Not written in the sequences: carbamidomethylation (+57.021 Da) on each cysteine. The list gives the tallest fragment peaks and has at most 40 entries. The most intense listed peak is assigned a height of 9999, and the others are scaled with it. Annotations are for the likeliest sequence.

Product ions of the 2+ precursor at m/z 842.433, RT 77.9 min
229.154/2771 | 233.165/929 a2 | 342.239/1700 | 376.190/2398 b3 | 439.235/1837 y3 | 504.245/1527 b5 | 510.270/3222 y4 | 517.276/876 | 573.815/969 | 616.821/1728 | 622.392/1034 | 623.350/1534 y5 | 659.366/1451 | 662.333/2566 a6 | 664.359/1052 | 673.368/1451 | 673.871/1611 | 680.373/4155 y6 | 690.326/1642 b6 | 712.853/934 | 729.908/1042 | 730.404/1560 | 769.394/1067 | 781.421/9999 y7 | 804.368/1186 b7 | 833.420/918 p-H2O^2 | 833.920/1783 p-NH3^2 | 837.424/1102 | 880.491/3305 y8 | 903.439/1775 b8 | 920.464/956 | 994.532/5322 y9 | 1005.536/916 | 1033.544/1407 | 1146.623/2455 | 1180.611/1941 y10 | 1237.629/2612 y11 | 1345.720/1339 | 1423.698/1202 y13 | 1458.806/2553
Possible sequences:
* FLDAGWNVTGLAYSR[+14.0157]: 85%
* something else: 15%
Theoretical neutral mass: 1682.8417 Da
Bonds covered: 11 of 14
Precursor neutral mass: 1682.851 Da
Residues whose order the peaks leave open: F1-L2, Y13-R15

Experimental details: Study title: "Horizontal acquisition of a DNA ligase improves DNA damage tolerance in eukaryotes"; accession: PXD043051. Taxonomy: Adineta vaga. Proteolysis was carried out with trypsin. The experiment used timsTOF Pro as its mass spectrometer.